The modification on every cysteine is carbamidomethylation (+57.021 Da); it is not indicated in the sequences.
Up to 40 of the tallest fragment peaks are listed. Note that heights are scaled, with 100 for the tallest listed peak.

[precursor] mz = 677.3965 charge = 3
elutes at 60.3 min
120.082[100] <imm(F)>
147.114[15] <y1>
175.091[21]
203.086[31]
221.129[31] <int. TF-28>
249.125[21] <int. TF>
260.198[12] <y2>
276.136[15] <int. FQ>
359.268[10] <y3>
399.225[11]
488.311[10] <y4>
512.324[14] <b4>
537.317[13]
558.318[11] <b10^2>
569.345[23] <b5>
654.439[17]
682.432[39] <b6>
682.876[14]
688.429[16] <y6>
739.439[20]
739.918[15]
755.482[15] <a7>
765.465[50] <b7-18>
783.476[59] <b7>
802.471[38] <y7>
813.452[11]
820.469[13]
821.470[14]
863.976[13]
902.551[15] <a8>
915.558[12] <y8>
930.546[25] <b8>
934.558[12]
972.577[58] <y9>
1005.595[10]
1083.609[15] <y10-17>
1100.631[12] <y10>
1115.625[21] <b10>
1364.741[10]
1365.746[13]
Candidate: RLIEGLTFQGLNSLEVLK [confident]
PTMs: none
Elemental formula: C92H156N24O27
Precursor error: +5.2 ppm
Protein: Leucine-rich repeats and immunoglobulin-like domains protein 1 (LRIG1, Q96JA1)
Position in protein: 224-241
Neutral mass: 2029.168 Da
Order not fixed by the main ion series: R1-E4, S13-L14

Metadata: Derived from Homo sapiens. How were the ions fragmented? By HCD.